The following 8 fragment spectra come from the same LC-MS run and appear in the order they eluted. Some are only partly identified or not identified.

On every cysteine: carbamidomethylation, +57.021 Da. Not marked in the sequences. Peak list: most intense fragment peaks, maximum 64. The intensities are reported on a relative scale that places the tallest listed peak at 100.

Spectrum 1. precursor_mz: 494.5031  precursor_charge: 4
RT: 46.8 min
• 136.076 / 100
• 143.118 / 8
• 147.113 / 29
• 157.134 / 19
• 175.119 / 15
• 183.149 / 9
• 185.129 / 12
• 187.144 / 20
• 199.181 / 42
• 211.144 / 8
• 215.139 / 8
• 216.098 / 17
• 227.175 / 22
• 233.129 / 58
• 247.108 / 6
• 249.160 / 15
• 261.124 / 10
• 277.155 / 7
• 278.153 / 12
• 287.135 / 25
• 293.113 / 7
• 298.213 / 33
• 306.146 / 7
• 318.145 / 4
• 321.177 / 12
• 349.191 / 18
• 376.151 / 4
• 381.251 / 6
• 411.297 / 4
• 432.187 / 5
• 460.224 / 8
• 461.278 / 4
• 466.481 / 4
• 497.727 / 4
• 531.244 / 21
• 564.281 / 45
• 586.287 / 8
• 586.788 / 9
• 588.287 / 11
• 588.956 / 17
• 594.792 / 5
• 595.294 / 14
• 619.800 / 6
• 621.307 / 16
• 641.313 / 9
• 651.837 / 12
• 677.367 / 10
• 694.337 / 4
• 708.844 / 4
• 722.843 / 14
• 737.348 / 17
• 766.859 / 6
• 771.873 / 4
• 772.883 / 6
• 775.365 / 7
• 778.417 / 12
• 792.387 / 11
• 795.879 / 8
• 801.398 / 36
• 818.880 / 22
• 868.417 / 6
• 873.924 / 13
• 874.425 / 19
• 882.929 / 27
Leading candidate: no confident match

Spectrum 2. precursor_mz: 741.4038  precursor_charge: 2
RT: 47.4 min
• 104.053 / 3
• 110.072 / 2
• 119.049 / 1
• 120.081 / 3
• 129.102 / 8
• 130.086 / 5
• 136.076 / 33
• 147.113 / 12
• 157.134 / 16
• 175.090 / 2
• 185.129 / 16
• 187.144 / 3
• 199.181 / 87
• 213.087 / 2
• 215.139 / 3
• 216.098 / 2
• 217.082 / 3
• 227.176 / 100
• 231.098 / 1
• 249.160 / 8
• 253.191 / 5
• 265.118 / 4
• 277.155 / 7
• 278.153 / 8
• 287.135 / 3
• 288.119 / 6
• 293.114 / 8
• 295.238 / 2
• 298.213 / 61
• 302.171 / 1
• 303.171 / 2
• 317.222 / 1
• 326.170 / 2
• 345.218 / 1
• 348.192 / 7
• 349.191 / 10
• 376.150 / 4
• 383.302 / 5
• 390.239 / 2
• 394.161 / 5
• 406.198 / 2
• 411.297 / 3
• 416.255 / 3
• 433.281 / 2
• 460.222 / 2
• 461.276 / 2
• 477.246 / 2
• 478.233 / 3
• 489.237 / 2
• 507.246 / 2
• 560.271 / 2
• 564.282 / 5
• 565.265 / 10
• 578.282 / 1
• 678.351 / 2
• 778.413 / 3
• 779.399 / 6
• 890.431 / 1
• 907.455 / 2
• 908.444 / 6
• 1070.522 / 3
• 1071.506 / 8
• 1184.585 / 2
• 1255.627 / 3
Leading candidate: LLALYETISQ[+0.9840]AMK 0.95
Error: +5.6 ppm
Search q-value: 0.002
Peak assignments: {"y1": 147.113, "y2": 278.153, "y3": 349.191, "y4": 478.233, "y5": 565.265, "y6": 678.351, "y7": 779.399, "y8": 908.444, "y9": 1071.506, "y10": 1184.585, "y11": 1255.627, "b2": 227.176, "b3": 298.213, "b4": 411.297, "y1-H2O": 129.102, "y1-NH3": 130.086, "y4-H2O": 460.222, "y8-H2O": 890.431, "a2": 199.181, "a4": 383.302, "internal LA-CO": 157.134, "internal LA": 185.129, "internal TI-CO": 187.144, "internal ET-H2O": 213.087, "internal TI": 215.139, "internal SQ[+0.9840]": 217.082, "internal ET": 231.098, "internal LY-CO": 249.160, "internal YE-CO": 265.118, "internal LY": 277.155, "internal SQ[+0.9840]A": 288.119, "internal YE": 293.114, "internal TIS": 302.171, "internal ALY": 348.192, "internal YET-H2O": 376.150, "internal YET": 394.161, "internal LYE": 406.198, "internal LALY": 461.276, "internal LYET": 507.246, "M immonium": 104.053, "Y immonium": 136.076}

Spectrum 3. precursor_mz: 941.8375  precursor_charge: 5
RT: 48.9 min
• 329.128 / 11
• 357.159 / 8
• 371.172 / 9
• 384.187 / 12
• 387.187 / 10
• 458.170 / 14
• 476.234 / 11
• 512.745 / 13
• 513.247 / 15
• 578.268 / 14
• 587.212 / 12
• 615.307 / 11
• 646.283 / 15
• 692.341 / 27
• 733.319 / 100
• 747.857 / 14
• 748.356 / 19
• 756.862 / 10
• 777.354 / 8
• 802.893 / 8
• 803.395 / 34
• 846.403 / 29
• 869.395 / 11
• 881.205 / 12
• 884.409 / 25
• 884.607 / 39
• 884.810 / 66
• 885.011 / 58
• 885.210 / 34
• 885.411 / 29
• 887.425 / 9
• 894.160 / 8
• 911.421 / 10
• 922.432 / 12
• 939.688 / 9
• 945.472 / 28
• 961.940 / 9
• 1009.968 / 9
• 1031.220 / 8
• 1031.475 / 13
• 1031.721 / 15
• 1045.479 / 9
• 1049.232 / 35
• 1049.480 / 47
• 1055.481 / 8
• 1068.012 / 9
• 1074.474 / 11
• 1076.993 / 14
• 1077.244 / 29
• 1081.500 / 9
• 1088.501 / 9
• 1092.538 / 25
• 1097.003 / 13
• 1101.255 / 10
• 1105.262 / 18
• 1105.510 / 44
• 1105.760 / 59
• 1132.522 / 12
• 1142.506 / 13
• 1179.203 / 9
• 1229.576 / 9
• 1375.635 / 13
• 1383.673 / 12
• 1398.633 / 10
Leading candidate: unassigned

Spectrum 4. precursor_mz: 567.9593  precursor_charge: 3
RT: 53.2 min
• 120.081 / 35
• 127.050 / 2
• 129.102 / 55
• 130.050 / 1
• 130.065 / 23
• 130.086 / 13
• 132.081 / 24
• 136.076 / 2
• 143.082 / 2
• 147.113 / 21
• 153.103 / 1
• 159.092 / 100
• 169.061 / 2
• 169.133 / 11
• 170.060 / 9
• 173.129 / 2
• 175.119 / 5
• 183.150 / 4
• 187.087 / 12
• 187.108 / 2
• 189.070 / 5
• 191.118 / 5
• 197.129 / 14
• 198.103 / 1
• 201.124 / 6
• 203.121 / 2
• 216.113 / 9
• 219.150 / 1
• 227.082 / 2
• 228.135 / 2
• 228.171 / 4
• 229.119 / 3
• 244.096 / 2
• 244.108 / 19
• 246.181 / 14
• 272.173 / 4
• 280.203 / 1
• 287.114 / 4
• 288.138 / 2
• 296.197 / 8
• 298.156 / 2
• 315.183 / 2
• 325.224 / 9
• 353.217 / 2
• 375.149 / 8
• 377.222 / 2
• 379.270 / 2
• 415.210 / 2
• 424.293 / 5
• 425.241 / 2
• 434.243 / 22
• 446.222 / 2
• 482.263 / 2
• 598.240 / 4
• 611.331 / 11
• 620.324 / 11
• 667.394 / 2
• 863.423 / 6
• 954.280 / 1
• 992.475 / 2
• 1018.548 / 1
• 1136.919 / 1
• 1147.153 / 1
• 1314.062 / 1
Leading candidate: [+43.0058]-GWKPVVEGWWGMVK 0.90
Error: +3.7 ppm
Peak assignments: {"y1": 147.113, "y2": 246.181, "y3": 377.222, "y4": 434.243, "y5": 620.324, "y7": 863.423, "y8": 992.475, "b2": 287.114, "b3": 415.210, "b5": 611.331, "y1-H2O": 129.102, "y1-NH3": 130.086, "y2-H2O": 228.171, "internal GMV": 288.138, "internal PVV": 296.197, "internal KPV": 325.224, "internal WGM": 375.149, "internal KPVV": 424.293, "internal PVVE": 425.241, "internal PVVEG": 482.263, "W immonium": 159.092}

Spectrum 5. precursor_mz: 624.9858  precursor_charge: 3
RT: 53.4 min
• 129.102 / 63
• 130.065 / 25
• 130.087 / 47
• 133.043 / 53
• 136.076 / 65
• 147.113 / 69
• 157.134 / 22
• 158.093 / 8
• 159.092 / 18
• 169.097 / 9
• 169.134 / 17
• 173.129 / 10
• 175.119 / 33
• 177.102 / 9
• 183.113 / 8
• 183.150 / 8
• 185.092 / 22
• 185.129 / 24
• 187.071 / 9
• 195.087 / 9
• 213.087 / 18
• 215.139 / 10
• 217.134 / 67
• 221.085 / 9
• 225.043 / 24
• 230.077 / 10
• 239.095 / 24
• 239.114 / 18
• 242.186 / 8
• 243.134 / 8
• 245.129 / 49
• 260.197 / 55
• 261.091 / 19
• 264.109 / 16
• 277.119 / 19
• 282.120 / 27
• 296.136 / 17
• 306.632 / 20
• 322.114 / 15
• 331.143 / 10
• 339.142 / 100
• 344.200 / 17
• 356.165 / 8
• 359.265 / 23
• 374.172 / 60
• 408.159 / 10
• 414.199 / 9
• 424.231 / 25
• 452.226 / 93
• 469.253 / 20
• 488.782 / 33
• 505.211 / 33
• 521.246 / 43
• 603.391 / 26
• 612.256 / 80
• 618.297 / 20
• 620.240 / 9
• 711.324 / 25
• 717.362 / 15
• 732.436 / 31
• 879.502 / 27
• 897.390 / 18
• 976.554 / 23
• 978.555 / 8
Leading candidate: [+43.0058]-THGICVADPFEMIVLK 0.90
Error: +4.4 ppm
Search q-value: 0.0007
Peak assignments: {"y1": 147.113, "y2": 260.197, "y3": 359.265, "y5": 603.391, "y6": 732.436, "y7": 879.502, "y8": 976.554, "y8(2+)": 488.782, "b2": 282.120, "b3": 339.142, "b4": 452.226, "b5": 612.256, "b5(2+)": 306.632, "b6": 711.324, "b6(2+)": 356.165, "b8": 897.390, "y1-H2O": 129.102, "y1-NH3": 130.087, "y2-H2O": 242.186, "b2-H2O": 264.109, "a4": 424.231, "internal DP-CO": 185.092, "internal AD": 187.071, "internal HG": 195.087, "internal DP": 213.087, "internal PF-CO": 217.134, "internal PF": 245.129, "internal EM": 261.091, "internal FE": 277.119, "internal GIC": 331.143, "internal MIV": 344.200, "internal PFE": 374.172, "internal FEM": 408.159, "internal PFEM": 505.211, "internal FEMI": 521.246, "internal PFEMI": 618.297, "internal PFEMIV": 717.362, "C(cam) immonium": 133.043}

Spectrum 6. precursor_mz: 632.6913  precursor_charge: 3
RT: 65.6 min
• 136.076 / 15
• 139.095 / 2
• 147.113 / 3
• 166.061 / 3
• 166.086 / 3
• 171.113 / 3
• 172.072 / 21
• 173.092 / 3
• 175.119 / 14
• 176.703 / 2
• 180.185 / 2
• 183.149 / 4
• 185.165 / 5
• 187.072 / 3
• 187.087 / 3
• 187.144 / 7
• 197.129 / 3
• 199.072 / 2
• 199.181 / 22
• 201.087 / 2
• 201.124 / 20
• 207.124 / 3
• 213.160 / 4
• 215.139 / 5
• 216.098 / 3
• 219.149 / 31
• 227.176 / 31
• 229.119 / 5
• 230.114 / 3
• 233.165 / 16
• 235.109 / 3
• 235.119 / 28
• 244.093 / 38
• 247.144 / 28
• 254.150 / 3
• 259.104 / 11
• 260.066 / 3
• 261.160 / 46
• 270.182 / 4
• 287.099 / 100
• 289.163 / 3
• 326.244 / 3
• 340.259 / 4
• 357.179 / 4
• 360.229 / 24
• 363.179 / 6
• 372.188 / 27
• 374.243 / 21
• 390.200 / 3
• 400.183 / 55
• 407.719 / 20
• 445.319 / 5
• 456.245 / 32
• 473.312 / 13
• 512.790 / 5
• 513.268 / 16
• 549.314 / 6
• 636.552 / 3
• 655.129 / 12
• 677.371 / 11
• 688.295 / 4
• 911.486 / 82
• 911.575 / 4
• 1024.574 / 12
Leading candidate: [+43.0058]-GADILIFVIPHQFINR 0.90
Error: +5.4 ppm
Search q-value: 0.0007
Peak assignments: {"y1": 175.119, "y2": 289.163, "y4": 549.314, "y5": 677.371, "y6(2+)": 407.719, "y7": 911.486, "y7(2+)": 456.245, "y8": 1024.574, "y8(2+)": 512.790, "b2": 172.072, "b3": 287.099, "b4": 400.183, "b5": 513.268, "a3": 259.104, "a4": 372.188, "internal VI-CO": 185.165, "internal AD": 187.072, "internal IL-CO": 199.181, "internal DI-CO": 201.124, "internal PH-CO": 207.124, "internal VI": 213.160, "internal FV-CO": 219.149, "internal IL": 227.176, "internal DI": 229.119, "internal IF-CO": 233.165, "internal PH": 235.119, "internal FV": 247.144, "internal IF": 261.160, "internal ILI": 340.259, "internal IFV": 360.229, "internal PHQ": 363.179, "internal LIF": 374.243, "internal LIFV": 473.312}

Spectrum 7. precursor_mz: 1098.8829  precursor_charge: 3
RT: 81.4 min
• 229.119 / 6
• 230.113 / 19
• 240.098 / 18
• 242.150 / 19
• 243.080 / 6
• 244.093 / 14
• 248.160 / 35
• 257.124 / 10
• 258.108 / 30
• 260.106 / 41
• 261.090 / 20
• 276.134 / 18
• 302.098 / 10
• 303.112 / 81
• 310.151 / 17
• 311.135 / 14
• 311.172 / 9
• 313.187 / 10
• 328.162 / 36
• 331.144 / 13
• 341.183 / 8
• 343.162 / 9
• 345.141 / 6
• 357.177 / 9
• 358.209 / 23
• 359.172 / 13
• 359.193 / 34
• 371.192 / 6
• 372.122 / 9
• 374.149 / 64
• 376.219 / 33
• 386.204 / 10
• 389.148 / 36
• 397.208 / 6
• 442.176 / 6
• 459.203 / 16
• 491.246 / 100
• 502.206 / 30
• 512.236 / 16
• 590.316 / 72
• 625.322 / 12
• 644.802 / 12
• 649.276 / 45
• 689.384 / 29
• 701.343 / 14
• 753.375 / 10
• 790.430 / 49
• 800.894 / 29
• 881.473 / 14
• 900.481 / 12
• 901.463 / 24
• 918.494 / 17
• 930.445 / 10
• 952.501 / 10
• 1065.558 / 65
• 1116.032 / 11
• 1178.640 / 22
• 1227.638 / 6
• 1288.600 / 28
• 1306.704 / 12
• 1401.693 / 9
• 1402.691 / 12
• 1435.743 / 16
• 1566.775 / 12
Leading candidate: [+43.0058]-MQAQFKPLADDLQAQMEQLFQTVVDQTK 0.70; or anything else 0.30
Peak assignments: {"y2": 248.160, "y3": 376.219, "y4": 491.246, "y5": 590.316, "y6": 689.384, "y7": 790.430, "y8": 918.494, "y9": 1065.558, "y10": 1178.640, "y11": 1306.704, "y12": 1435.743, "y13": 1566.775, "b2": 303.112, "b3": 374.149, "b4": 502.206, "b5": 649.276, "b11": 1288.600, "b11(2+)": 644.802, "b12": 1401.693, "b12(2+)": 701.343, "b14(2+)": 800.894, "b16(2+)": 930.445, "b24(2+)": 1402.691, "y3-H2O": 358.209, "y3-NH3": 359.193, "y8-H2O": 900.481, "y8-NH3": 901.463, "internal DL": 229.119, "internal QT": 230.113, "internal EQ-H2O": 240.098, "internal LQ": 242.150, "internal ME-H2O": 243.080, "internal DQ": 244.093, "internal EQ": 258.108, "internal QM": 260.106, "internal ME": 261.090, "internal QF": 276.134, "internal ADD": 302.098, "internal LQA": 313.187, "internal QAQ": 328.162, "internal AQM": 331.144, "internal VDQ": 343.162, "internal DQT": 345.141, "internal DLQ": 357.177, "internal EQL": 371.192, "internal QME": 389.148, "internal PLAD": 397.208, "internal QAQM": 459.203, "internal PLADD": 512.236, "internal PLADDL": 625.322}

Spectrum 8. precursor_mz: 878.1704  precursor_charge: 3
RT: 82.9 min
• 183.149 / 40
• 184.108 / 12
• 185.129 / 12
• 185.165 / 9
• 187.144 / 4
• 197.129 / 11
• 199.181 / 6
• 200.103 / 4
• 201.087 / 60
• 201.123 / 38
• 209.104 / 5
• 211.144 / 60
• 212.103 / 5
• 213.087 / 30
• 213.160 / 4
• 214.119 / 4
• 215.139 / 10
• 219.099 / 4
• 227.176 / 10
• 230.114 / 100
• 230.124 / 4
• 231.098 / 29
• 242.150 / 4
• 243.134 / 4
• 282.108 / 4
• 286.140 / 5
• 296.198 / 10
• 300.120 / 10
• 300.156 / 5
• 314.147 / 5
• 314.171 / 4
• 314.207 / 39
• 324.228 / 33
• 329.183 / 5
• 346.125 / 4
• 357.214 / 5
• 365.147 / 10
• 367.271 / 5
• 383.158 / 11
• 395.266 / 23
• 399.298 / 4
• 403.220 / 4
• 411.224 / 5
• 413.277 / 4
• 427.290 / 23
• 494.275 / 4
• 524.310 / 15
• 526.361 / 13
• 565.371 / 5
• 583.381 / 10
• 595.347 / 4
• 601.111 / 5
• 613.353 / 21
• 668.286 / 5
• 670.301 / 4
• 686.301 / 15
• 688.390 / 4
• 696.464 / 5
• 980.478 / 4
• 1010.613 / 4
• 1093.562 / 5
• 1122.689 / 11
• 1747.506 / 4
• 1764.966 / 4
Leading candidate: SLILVGLAQNLPDSTLGDLVPLIAEA 0.90
Error: +6.0 ppm
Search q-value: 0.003
Peak assignments: {"y2": 219.099, "y4": 403.220, "y6": 613.353, "b2": 201.123, "b3": 314.207, "b4": 427.290, "b5": 526.361, "b6": 583.381, "b7": 696.464, "b11": 1122.689, "y2-H2O": 201.087, "y6-H2O": 595.347, "b3-H2O": 296.198, "b6-H2O": 565.371, "a4": 399.298, "internal GLA": 242.150, "internal PDS-H2O": 282.108, "internal LGD": 286.140, "internal PDS": 300.120, "internal AQN": 314.147, "internal IAE": 314.171, "internal PLI": 324.228, "internal PLIA": 395.266, "internal PLIAE": 524.310}

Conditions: Proteins were proteolysed with trypsin. Mass spectrometer: Q Exactive. Fragmentation method: HCD.